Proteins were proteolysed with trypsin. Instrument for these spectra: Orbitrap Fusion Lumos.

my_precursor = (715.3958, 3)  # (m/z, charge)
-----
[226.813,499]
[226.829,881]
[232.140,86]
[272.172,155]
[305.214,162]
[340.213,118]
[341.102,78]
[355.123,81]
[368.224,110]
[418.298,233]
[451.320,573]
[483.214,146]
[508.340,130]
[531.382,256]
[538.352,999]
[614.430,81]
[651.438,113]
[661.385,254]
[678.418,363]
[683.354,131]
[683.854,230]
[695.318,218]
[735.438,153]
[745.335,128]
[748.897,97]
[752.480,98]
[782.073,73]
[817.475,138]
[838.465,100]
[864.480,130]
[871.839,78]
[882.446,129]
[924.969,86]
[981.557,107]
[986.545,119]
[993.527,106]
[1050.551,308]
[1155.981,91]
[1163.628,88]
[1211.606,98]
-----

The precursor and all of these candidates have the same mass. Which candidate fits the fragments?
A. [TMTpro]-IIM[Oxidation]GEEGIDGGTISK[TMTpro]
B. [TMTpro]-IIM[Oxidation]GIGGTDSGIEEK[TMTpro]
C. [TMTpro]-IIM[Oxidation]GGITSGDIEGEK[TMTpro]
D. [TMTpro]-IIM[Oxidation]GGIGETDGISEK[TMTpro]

A: [TMTpro]-IIM[Oxidation]GEEGIDGGTISK[TMTpro]. b and y ions that find a matching peak: 13 for A, 5 for B, 5 for C and 5 for D.

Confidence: 99%
Fragment matches: 451.320: y1+ +K[TMTpro]; 538.352: y2+ +S; 651.438: y3+ +I; 752.480: y4+ +T; 981.557: y7+ +DGG; 418.298: b1+ +[TMTpro]-I; 531.382: b2+ +I; 678.418: b3+ +M[Oxidation]; 735.438: b4+ +G; 864.480: b5+ +E; 993.527: b6+ +E; 1050.551: b7+ +G; 1163.628: b8+ +I; 986.545: b7-CH4SO+; 305.214: tag ion